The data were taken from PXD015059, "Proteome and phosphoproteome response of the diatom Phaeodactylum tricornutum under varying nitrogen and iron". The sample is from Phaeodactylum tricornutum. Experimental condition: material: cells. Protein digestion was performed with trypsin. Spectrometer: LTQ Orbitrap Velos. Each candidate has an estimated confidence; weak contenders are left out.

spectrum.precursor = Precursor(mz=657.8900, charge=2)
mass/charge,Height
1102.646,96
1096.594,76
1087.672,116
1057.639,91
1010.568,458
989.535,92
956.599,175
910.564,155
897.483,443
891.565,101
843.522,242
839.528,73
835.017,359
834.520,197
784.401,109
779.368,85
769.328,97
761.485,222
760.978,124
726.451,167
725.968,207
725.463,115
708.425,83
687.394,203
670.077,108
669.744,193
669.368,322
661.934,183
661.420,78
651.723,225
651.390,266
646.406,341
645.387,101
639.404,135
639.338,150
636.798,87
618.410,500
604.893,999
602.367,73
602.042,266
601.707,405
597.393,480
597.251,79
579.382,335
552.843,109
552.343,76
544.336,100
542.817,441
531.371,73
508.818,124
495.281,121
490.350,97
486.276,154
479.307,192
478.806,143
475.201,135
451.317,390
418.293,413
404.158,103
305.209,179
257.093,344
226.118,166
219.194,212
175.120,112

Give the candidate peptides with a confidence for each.
[iTRAQ8plex]-IIDFSFLR, probability 90%

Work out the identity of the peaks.
618.41 is a3, 897.48 is y7, 418.29 is b1, 646.41 is b3, 669.37 is y5, 305.21 is tag ion, 175.12 is y1, 784.40 is y6, 531.37 is b2

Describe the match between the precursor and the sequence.
Taking 657.8898 as the calculated m/z, the error equals +0.3 ppm.